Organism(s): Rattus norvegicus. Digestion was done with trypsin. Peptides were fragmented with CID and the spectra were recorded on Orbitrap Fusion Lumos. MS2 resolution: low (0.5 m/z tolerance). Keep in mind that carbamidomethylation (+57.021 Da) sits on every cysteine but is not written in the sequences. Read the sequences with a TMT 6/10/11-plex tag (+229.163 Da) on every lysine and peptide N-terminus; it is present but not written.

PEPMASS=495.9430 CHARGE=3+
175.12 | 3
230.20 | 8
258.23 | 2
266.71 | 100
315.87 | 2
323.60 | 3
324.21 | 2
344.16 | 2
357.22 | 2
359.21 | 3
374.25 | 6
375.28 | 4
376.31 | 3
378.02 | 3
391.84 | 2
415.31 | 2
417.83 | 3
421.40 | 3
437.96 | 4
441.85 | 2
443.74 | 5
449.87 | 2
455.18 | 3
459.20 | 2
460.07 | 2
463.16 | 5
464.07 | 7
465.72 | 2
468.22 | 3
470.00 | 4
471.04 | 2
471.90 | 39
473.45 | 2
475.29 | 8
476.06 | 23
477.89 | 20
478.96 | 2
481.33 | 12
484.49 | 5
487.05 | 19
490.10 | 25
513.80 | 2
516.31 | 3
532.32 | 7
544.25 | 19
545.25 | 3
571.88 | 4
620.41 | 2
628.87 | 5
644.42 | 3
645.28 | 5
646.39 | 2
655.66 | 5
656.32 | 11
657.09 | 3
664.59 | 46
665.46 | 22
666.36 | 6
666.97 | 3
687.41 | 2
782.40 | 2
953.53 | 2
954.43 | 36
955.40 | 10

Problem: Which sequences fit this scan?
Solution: NAETHGDKR [near certain]

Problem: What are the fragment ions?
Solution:
| m/z | ion |
|---|---|
| 175.12 | y1 |
| 266.71 | y2^2 |
| 344.16 | b1 |
| 391.84 | b5^2 |
| 415.31 | b2 |
| 421.40 | y5^2 |
| 471.90 | y6^2 |
| 477.89 | b7^2 |
| 490.10 | precursor-H2O^3 |
| 516.31 | a3 |
| 532.32 | y2 |
| 544.25 | b3 |
| 545.25 | b3 iso1 |
| 571.88 | y8^2 |
| 645.28 | b4 |
| 646.39 | b4 iso1 |
| 656.32 | b8^2 |
| 782.40 | b5 |
| 954.43 | b7 |
| 955.40 | b7 iso1 |

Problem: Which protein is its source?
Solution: SKI3 subunit of superkiller complex (Skic3, D3ZL50), residues 1544 to 1552.

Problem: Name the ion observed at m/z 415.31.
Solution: The ion at m/z 415.31 is b2, corresponding to the first 2 residues (NA), charge 1+.

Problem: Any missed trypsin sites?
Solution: 1; cleavage was missed after K8.